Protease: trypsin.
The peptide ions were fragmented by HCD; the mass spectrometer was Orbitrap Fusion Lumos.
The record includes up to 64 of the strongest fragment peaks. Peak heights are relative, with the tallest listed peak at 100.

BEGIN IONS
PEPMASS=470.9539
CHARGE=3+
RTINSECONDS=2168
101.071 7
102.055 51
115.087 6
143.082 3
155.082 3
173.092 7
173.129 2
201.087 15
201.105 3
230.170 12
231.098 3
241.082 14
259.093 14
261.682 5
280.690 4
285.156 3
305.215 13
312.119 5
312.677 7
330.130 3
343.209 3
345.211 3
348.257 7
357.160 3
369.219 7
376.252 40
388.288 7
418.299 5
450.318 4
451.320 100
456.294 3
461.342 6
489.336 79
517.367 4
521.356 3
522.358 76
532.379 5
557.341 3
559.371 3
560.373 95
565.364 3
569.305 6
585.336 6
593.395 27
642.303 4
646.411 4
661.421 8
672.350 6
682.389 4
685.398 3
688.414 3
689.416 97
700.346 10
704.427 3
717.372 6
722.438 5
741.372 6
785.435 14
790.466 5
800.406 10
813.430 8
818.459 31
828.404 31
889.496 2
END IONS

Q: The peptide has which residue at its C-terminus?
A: Lysine, written K.

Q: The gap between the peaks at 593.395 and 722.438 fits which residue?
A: Between the peaks lies a gap of 129.043, matching glutamate (E), for which the residue mass is 129.043.

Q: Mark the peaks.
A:
451.320 y1
522.358 y2
261.682 y2²⁺
593.395 y3
722.438 y4
376.252 b1
489.336 b2
560.373 b3
689.416 b4
818.459 b5
889.496 b6
704.427 y4-H2O
348.257 a1
461.342 a2
532.379 a3
661.421 a4
790.466 a5
115.087 internal AA-CO
143.082 internal AA
173.092 internal AE-CO
201.087 internal AE
231.098 internal EE-CO
241.082 internal EE-H2O
259.093 internal EE
312.119 internal AEE-H2O
330.130 internal AEE
102.055 Imm-E
305.215 intact tag

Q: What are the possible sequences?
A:
* [TMTpro]-ALAEEAAK[TMTpro]: firm, 99%

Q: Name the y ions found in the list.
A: y1, y2, y3 and y4.